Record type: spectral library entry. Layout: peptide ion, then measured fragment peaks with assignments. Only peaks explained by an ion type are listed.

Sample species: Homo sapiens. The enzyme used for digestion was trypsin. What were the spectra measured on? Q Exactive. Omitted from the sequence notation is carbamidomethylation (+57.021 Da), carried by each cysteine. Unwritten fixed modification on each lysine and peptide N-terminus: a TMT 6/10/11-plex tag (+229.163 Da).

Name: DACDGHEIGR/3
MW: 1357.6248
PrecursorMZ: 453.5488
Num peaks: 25
110.071 100 imm H
112.087 6 imm R-NH3
133.043 7 imm C(cam)
158.092 17 y1-NH3
167.092 10 internal-GH-CO
175.119 32 y1
195.087 9 internal-GH
215.113 14 y2-NH3
230.170 9 cleaved tag
232.140 9 y2
267.108 8 internal-HE
306.166 6 y5++
324.129 5 internal-GHE
345.197 24 b1
345.224 26 y3
388.238 9 a2
416.233 14 b2
456.255 9 y4-H2O
474.266 34 y4
548.269 7 a3
576.263 10 b3
611.324 5 y5
668.346 7 y6
691.290 33 b4
748.311 20 b5
Estimated probability: 99%

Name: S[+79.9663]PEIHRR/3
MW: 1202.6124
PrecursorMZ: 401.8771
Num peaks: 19
110.071 53 imm H
112.087 31 imm R-NH3
157.108 9 y1-H2O
158.092 11 y1-NH3
175.119 100 y1
199.107 10 internal-PE-CO
226.129 21 y3-NH3++
227.102 12 internal-PE
230.170 43 cleaved tag
234.643 15 y3++
291.185 34 y4++
314.192 12 y2-NH3
369.218 29 p-H3PO4+++
397.167 19 b1
404.232 28 y6++
451.252 39 y3-NH3
525.285 14 b3-H3PO4
564.335 20 y4-NH3
693.376 12 y5-NH3
Estimated probability: 99%

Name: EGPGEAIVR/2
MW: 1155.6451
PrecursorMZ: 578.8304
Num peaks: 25
112.086 13 imm R-NH3
155.081 10 internal-GP
158.092 30 y1-NH3
175.119 100 y1
187.071 8 internal-GE
230.170 87 cleaved tag
257.160 12 y2-NH3
274.186 14 y2
284.123 12 internal-PGE
331.217 25 a1
341.145 13 internal-GPGE
355.160 16 internal-PGEA
359.212 40 b1
416.233 23 b2
458.307 20 y4
570.306 21 b4
671.355 23 a5
699.349 70 b5
741.425 12 y7
742.390 19 a6
770.386 79 b6
781.420 8 y8-NH3
798.445 49 y8
855.476 10 a7
883.468 21 b7
Estimated probability: 99%

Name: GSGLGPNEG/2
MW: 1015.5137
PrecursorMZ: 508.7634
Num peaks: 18
155.081 9 internal-GP
184.108 4 internal-PN-CO
187.071 22 y2-H2O
212.102 27 internal-PN
230.170 36 cleaved tag
244.092 4 internal-NE
269.123 7 internal-GPN
287.191 9 b1
346.228 7 a2
374.223 18 b2
399.149 6 y4-NH3
403.249 15 a3
431.244 83 b3
516.333 77 a4
544.328 69 b4
573.354 12 a5
601.349 100 b5
812.444 10 b7
Estimated probability: 99%

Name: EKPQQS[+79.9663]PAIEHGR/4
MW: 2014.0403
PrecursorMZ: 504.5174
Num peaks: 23
110.071 61 imm H
112.087 13 imm R-NH3
175.118 39 y1
185.103 17 y3++
195.087 12 internal-HG
230.169 55 cleaved tag
232.139 29 y2
249.097 17 internal-EH-H2O
267.108 16 internal-EH
352.171 16 y3-NH3
358.737 92 b2++
359.212 17 b1
369.198 68 y3
407.264 12 b3++
471.293 100 b4++
480.229 16 y4-H2O
498.240 67 y4
535.322 40 b5++
569.832 66 b6-H3PO4++
611.324 48 y5
618.359 28 b7-H3PO4++
653.876 25 b8-H3PO4++
682.360 33 y6
Estimated probability: 99%

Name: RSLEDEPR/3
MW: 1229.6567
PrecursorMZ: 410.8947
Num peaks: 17
112.087 16 imm R-NH3
158.093 20 y1-NH3
175.119 78 y1
193.640 7 b1++
230.170 23 cleaved tag
237.155 7 b2++
255.145 27 y2-NH3
272.172 100 y2
358.219 14 b4++
383.204 6 y3-H2O
401.215 11 y3
415.732 78 b5++
456.277 33 b2-NH3
480.254 11 b6++
516.242 10 y4
569.362 13 b3-NH3
645.283 8 y5
Estimated probability: 99%